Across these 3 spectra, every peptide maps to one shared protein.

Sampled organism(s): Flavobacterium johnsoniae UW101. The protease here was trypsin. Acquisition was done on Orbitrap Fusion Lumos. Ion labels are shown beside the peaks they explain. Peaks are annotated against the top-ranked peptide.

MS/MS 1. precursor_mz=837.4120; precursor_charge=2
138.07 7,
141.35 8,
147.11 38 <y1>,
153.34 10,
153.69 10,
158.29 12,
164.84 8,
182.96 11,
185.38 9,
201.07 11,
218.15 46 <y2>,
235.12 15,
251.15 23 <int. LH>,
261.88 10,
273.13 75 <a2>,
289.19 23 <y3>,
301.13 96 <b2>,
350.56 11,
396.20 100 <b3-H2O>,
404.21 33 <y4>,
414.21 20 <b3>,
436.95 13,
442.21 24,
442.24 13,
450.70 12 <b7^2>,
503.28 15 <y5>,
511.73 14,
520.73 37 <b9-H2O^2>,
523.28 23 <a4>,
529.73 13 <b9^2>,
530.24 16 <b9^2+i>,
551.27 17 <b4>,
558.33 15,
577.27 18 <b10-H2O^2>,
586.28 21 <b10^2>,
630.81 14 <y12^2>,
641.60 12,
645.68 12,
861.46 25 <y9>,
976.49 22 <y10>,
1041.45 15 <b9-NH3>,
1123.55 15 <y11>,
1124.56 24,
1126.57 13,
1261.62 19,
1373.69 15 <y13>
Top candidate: HYLHFN[Deamidated]SASLVDAAK (secure, 99%)

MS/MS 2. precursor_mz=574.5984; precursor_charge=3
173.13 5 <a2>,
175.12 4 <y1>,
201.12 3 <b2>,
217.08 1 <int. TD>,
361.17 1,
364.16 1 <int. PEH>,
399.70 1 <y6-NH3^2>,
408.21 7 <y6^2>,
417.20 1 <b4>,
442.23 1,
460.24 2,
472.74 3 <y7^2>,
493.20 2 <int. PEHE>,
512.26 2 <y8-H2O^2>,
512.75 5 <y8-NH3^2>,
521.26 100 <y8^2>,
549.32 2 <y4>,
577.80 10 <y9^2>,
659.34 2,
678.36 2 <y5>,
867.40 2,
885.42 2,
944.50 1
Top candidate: VTDTC[Trioxidation]IPEHEAFRR (probable, 90%)

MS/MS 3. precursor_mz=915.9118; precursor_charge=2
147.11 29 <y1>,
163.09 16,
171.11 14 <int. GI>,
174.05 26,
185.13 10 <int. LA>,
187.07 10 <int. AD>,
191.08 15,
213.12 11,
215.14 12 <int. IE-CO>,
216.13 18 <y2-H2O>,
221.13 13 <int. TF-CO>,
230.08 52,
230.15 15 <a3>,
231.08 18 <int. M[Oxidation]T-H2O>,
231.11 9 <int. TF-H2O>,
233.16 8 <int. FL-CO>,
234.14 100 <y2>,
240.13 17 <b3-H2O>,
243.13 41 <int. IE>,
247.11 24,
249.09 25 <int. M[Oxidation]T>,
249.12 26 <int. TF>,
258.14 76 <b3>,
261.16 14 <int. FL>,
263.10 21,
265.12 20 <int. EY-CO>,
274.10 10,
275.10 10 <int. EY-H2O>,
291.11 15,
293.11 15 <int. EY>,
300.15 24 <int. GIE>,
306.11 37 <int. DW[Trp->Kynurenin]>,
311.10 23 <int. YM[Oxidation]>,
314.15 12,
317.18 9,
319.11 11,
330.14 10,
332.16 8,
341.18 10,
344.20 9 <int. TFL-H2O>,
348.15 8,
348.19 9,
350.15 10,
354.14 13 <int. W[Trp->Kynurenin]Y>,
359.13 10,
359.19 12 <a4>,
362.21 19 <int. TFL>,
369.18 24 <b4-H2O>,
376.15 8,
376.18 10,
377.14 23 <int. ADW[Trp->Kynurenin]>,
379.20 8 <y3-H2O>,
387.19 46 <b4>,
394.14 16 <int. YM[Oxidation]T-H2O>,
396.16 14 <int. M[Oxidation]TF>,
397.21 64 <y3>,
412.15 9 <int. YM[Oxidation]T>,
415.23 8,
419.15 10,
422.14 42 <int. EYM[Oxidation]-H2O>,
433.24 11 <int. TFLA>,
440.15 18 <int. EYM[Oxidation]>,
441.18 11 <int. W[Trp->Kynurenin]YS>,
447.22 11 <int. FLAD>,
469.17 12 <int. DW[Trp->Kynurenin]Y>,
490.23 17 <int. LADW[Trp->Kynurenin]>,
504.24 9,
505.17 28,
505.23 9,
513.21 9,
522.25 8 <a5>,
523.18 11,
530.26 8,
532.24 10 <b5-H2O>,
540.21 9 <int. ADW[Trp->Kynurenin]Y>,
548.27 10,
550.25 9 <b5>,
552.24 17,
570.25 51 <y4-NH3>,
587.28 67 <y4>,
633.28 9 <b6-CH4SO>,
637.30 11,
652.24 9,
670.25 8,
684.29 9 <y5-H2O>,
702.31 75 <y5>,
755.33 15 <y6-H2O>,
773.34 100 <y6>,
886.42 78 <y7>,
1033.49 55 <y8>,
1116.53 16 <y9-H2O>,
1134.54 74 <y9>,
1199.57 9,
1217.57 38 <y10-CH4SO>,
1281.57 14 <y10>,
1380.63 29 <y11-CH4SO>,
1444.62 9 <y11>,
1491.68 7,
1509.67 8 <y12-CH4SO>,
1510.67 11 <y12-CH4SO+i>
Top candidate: SGIEYM[Oxidation]TFLADW[Trp->Kynurenin]YSK (probable, 90%)

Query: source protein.
Deoxyhypusine synthase (Fjoh_2810, A5FG35).

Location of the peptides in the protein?
HYLHFNSASLVDAAK (12-26), VTDTCIPEHEAFRR (112-125), SGIEYMTFLADWYSK (212-226).

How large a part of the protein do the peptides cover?
44 out of 322 residues (14%).